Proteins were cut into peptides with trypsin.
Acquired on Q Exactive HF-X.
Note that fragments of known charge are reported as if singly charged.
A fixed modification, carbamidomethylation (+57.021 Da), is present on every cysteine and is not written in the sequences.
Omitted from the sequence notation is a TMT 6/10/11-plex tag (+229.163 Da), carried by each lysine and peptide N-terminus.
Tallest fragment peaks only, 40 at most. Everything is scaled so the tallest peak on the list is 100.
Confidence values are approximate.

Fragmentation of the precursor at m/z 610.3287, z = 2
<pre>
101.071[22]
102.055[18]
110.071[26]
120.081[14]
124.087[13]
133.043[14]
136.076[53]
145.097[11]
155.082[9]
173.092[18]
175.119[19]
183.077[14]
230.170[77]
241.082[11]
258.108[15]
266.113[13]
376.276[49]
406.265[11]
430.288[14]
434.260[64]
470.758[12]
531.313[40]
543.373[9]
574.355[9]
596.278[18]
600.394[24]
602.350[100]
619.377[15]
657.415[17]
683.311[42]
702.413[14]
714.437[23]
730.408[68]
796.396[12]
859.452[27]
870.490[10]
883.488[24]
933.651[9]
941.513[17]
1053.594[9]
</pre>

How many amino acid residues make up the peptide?
10 residues.

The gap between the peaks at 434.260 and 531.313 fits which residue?
Delta = 97.053; match: proline (P) (residue mass 97.053).

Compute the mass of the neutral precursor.
1218.643 Da, where the mass equals 2 times (m/z − 1.00728).

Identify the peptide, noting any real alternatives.
- GFPAQEATAV - 95%

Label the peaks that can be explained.
* 434.260 = b2
* 531.313 = b3
* 602.350 = b4
* 730.408 = b5
* 859.452 = b6
* 406.265 = a2
* 574.355 = a4
* 702.413 = a5
* 101.071 = Imm-Q
* 102.055 = Imm-E
* 120.081 = Imm-F
* 230.170 = cleaved tag

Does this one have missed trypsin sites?
None present.

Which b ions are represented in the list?
b2, b3, b4, b5 and b6.

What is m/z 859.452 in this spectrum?
The ion at m/z 859.452 is b6, corresponding to the first 6 residues (GFPAQE), charge 1+.